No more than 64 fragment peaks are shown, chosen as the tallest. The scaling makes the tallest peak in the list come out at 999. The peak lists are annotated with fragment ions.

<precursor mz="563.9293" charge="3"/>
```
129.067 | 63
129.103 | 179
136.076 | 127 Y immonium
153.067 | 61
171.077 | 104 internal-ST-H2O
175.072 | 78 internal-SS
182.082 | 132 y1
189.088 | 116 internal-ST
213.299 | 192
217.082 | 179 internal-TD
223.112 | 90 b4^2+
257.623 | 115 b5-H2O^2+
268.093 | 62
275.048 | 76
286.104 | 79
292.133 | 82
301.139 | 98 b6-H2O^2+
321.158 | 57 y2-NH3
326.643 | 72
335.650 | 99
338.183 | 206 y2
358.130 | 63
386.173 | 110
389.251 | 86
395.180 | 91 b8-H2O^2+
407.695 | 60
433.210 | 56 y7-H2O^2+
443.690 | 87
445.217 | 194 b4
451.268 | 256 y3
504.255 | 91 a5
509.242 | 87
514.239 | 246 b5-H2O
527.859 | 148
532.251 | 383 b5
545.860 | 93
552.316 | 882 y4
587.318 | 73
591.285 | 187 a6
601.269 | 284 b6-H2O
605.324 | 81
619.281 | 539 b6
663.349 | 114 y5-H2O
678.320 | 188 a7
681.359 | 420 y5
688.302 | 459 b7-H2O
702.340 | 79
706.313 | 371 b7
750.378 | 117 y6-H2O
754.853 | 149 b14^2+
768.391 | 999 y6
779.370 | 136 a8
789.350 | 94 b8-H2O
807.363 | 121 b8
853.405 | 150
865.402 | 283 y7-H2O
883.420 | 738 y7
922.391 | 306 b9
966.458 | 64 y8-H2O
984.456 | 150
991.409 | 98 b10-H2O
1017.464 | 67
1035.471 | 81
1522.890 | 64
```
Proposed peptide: RNSSSSSTDSETLRY
Posterior probability: 0.99
Modifications: none | Elemental formula: C66H108N22O30 | Monoisotopic mass: 1688.7602 Da | Mass error: +3.5 ppm | Bonds covered: 11 of 14 | Protein: Synaptotagmin-like protein 2 (SYTL2, Q9HCH5) | Residues whose order the peaks leave open: R1-S4

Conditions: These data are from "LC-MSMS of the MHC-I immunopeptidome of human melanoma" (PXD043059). The sample analysed here came from Homo sapiens. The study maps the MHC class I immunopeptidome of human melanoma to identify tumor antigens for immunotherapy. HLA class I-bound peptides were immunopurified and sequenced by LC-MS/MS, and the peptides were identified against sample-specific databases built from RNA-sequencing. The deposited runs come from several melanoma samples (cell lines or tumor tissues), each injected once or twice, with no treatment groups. Conditions of this sample: extract: MHC class I immunoprecipitated peptides. The peptides under study were measured in the absence of a protease digestion step. Data acquired on orbitrap.